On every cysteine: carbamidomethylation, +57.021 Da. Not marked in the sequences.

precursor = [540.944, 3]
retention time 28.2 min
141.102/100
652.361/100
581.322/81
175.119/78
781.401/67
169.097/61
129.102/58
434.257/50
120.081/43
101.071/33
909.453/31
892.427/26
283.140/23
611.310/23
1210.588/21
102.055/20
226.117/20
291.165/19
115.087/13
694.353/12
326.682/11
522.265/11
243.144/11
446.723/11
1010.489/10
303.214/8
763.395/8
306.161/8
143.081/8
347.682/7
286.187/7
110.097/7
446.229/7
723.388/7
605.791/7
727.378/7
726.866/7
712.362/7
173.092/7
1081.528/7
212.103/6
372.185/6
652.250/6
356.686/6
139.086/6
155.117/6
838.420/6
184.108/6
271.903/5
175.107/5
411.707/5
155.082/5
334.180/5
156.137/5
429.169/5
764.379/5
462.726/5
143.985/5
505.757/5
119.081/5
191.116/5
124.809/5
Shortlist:
1. [Delta:H(2)C(2)]-AANKEATQEAFMKR (confidence 0.90)
Modified residues: an acetaldehyde adduct on the N-terminus; Calculated monoisotopic mass: 1619.8090 Da; Matched intensity: 81%; Backbone bonds with an ion: 11 of 13; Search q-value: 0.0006; Precursor neutral mass: 1619.810 Da
Peak annotations: 175.119 is y1, 303.214 is y2, 434.257 is y3, 581.322 is y4, 291.165 is y4(2+), 652.361 is y5, 326.682 is y5(2+), 781.401 is y6, 909.453 is y7, 505.757 is y8(2+), 1210.588 is y10, 605.791 is y10(2+), 726.866 is y12(2+), 169.097 is b2, 283.140 is b3, 611.310 is b6, 306.161 is b6(2+), 712.362 is b7, 356.686 is b7(2+), 286.187 is y2-NH3, 763.395 is y6-H2O, 764.379 is y6-NH3, 892.427 is y7-NH3, 446.229 is y7-H2O(2+), 446.723 is y7-NH3(2+), 522.265 is b5-H2O, 694.353 is b7-H2O, 347.682 is b7-H2O(2+), 411.707 is b8-H2O(2+), 141.102 is a2, 155.082 is internal AT-H2O, 173.092 is internal AT, 243.144 is internal NK, 372.185 is internal NKE, 101.071 is imm Q, 102.055 is imm E, 120.081 is imm F

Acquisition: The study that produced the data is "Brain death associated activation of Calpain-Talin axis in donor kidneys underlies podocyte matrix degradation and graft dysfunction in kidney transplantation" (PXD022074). The sample material stems from Homo sapiens. Recorded for this sample: run type: fraction series; material: kidney cortex biopsy, pooled; fraction: gel slice 15. Proteins were subjected to digestion with trypsin. Data were collected on Q Exactive HF.